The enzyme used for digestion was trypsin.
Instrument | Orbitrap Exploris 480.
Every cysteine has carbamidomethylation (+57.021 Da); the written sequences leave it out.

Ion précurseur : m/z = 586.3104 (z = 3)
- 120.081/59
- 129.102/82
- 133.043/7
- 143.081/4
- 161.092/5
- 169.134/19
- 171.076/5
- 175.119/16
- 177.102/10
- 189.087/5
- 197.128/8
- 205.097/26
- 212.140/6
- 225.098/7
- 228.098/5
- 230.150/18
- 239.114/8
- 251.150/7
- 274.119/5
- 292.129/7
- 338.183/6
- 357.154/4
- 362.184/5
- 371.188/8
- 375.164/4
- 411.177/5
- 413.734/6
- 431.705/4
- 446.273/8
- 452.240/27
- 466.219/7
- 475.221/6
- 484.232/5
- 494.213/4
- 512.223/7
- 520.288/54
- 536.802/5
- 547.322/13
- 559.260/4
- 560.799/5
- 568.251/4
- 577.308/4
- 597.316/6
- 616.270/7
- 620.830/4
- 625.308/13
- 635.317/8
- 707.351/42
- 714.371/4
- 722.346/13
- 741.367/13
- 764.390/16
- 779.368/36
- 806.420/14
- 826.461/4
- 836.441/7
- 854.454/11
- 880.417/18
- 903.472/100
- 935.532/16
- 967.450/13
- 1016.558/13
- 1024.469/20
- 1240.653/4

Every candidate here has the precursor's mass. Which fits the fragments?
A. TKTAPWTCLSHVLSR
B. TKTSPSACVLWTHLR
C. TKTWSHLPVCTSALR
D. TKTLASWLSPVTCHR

Which one? C, TKTWSHLPVCTSALR. Number of matched b and y ions: 3 for A, 3 for B, 16 for C and 3 for D.

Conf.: 99%
Peaks accounted for:
| m/z | ion |
|---|---|
| 903.472 | y8 |
| 707.351 | y6 |
| 452.240 | y8^2 |
| 230.150 | b2 |
| 764.390 | y13^2 |
| 175.119 | y1 |
| 806.420 | y7 |
| 1016.558 | y9 |
| 741.367 | b6 |
| 547.322 | y5 |
| 854.454 | b7 |
| 371.188 | b6^2 |
| 446.273 | y4 |
| 133.043 | immonium C(cam) |
| 512.223 | internal TWSH |
| 836.441 | b7-H2O |
| 338.183 | internal SHL |
| 212.140 | b2-H2O |
| 362.184 | b6-H2O^2 |
| 411.177 | internal WSH |
| 620.830 | y11^2 |
| 577.308 | y10^2 |
| 1240.653 | y11 |
| 375.164 | internal TWS |
| 357.154 | internal TWS-H2O |
| 826.461 | a7 |
Apparently also in the isolation window: FGSTGSDPTFR (2+), giving b2 205.097, b3 292.129, y4 520.288, y5 635.317, y6 722.346, y7 779.368, y8 880.417, y9 967.450, y10 1024.469